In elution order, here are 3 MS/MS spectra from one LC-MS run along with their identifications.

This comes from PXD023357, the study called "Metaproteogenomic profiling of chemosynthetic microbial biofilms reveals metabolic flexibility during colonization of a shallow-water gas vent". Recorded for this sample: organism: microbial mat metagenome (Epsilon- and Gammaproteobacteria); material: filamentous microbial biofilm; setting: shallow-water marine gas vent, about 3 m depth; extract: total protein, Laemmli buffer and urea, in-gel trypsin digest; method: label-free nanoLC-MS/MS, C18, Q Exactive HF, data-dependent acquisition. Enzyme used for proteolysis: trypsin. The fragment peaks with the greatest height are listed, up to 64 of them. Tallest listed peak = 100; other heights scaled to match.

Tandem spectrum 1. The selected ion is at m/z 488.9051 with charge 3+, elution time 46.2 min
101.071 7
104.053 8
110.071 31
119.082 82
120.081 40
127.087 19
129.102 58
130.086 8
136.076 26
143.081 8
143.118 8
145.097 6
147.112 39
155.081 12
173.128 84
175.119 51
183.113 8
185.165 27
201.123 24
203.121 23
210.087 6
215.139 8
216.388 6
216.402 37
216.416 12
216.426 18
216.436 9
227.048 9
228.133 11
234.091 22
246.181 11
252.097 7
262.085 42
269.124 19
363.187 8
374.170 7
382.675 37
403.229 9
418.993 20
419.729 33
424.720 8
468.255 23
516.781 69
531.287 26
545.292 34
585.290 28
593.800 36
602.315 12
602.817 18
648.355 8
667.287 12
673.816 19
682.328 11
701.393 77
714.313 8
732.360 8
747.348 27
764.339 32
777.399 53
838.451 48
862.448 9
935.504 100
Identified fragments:
m/z 101.071: immonium Q
m/z 110.071: immonium H
m/z 127.087: int. GP-CO
m/z 155.081: int. GP
m/z 175.119: y1
m/z 228.133: int. QV
m/z 234.091: a2
m/z 262.085: b2
m/z 269.124: int. NGP
m/z 403.229: y3
m/z 419.729: y7^2
m/z 468.255: y8^2
m/z 516.781: y9^2
m/z 531.287: y4
m/z 545.292: y10^2
m/z 593.800: y11-NH3^2
m/z 602.315: y11^2
m/z 602.817: y11^2 M+1
m/z 673.816: y12-NH3^2
m/z 682.328: y12^2
m/z 701.393: y6
m/z 838.451: y7
m/z 935.504: y8
Proposed peptide: TC[Carbamidomethyl]NGPPHGIQVER (0.99)
Elemental formula: C60H97N21O20S
Precursor error: -0.3 ppm
Cleavages seen: 10 of 12
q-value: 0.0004

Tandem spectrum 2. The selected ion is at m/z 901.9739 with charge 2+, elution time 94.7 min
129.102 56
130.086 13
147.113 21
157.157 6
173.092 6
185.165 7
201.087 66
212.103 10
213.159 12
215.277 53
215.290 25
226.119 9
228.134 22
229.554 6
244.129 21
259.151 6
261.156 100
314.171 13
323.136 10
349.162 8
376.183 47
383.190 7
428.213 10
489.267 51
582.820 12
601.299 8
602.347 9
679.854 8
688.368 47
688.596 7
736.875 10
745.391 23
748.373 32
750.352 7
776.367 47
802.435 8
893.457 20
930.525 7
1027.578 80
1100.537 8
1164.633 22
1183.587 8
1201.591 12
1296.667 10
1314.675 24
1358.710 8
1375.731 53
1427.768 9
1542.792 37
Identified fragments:
m/z 129.102: y1-H2O
m/z 130.086: y1-NH3
m/z 147.113: y1
m/z 173.092: a2
m/z 201.087: b2
m/z 212.103: int. NP
m/z 228.134: int. IN
m/z 244.129: y2-NH3
m/z 261.156: y2
m/z 314.171: b3
m/z 349.162: int. PNH
m/z 376.183: y3
m/z 428.213: b4
m/z 489.267: y4
m/z 582.820: y10^2
m/z 601.299: b11^2
m/z 602.347: y5
m/z 679.854: y12-NH3^2
m/z 688.368: y12^2
m/z 736.875: y13-NH3^2
m/z 745.391: y13^2
m/z 748.373: a7
m/z 776.367: b7
m/z 893.457: p-NH3^2
m/z 930.525: y8
m/z 1027.578: y9
m/z 1100.537: b10
m/z 1164.633: y10
m/z 1183.587: b11-H2O
m/z 1201.591: b11
m/z 1296.667: b12-H2O
m/z 1314.675: b12
m/z 1358.710: y12-NH3
m/z 1375.731: y12
m/z 1427.768: b13
m/z 1542.792: b14
Proposed peptide: AEINPNHPNLTILDNK (0.99)
Elemental formula: C78H127N23O26
Precursor error: +0.5 ppm
Cleavages seen: 12 of 15
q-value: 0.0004

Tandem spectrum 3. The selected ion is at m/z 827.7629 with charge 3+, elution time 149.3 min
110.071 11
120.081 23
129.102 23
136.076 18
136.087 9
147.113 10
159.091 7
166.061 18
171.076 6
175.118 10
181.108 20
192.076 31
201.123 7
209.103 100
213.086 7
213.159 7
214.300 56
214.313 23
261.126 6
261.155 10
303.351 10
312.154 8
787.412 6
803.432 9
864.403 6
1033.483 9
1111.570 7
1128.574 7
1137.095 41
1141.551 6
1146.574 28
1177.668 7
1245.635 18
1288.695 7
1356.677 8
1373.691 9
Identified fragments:
m/z 110.071: immonium H
m/z 120.081: immonium F
m/z 129.102: y1-H2O
m/z 147.113: y1
m/z 181.108: a2
m/z 209.103: b2
m/z 213.086: int. PD
m/z 213.159: int. VL
m/z 261.155: y2
m/z 312.154: int. PDV
m/z 803.432: y7
m/z 864.403: b8-H2O
m/z 1033.483: y9
m/z 1128.574: y10-H2O
m/z 1137.095: y20^2
m/z 1146.574: y10
m/z 1245.635: y11
m/z 1356.677: y12-NH3
m/z 1373.691: y12
Proposed peptide: AHPDVFNTLLQVLDDGRLTDNK (0.90)
Elemental formula: C108H173N31O36
Precursor error: +0.4 ppm
Cleavages seen: 8 of 21
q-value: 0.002